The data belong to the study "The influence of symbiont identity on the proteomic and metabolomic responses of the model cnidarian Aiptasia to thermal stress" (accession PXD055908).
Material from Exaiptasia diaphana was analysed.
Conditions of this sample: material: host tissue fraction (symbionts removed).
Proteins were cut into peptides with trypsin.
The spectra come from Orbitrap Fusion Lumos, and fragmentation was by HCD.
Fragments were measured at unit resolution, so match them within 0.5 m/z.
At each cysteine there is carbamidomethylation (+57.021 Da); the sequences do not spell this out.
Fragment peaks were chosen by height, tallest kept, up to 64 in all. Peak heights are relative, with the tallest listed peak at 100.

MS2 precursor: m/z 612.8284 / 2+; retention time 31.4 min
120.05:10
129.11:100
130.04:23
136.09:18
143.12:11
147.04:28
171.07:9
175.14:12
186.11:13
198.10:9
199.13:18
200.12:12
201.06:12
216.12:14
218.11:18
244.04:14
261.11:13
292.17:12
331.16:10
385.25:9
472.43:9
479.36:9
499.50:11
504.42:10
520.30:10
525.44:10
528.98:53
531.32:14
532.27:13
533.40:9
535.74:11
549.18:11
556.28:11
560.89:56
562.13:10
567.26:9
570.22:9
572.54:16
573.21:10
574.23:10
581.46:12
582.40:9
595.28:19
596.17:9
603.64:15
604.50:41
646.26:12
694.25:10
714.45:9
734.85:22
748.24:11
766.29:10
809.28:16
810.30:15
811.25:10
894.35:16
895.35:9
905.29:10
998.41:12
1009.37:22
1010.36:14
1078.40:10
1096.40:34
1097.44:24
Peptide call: KSSLYDAEIAK
Chance of being right: 0.99
Could also be: none close
Elemental formula: C54H89N13O19 | Theoretical neutral mass: 1223.6398 Da | Precursor mass error: +2.0 ppm | Matched intensity: 42% | Cleavages seen: 8 of 10 | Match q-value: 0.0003 | Protein: Glutathione S-transferase (A0A913YUY3) | Residues: 122-132 | Protein's organism: Exaiptasia diaphana
Annotation:
120.05:10 ?
129.11:100 y1-H2O
130.04:23 ?
136.09:18 Imm-Y
143.12:11 ?
147.04:28 y1
171.07:9 ?
175.14:12 ?
186.11:13 ?
198.10:9 b2-H2O
199.13:18 b2-NH3
200.12:12 ?
201.06:12 y2-NH3
216.12:14 b2
218.11:18 y2
244.04:14 ?
261.11:13 ?
292.17:12 ?
331.16:10 y3
385.25:9 ?
472.43:9 ?
479.36:9 ?
499.50:11 ?
504.42:10 ?
520.30:10 ?
525.44:10 ?
528.98:53 ?
531.32:14 y5
532.27:13 ?
533.40:9 ?
535.74:11 ?
549.18:11 ?
556.28:11 ?
560.89:56 ?
562.13:10 ?
567.26:9 ?
570.22:9 ?
572.54:16 ?
573.21:10 ?
574.23:10 ?
581.46:12 ?
582.40:9 ?
595.28:19 ?
596.17:9 ?
603.64:15 precursor-H2O²⁺
604.50:41 ?
646.26:12 y6
694.25:10 b6
714.45:9 ?
734.85:22 ?
748.24:11 b7-NH3
766.29:10 ?
809.28:16 y7
810.30:15 ?
811.25:10 ?
894.35:16 b8
895.35:9 b8 isotope
905.29:10 ?
998.41:12 ?
1009.37:22 y9
1010.36:14 y9 isotope
1078.40:10 b10
1096.40:34 y10
1097.44:24 y10 isotope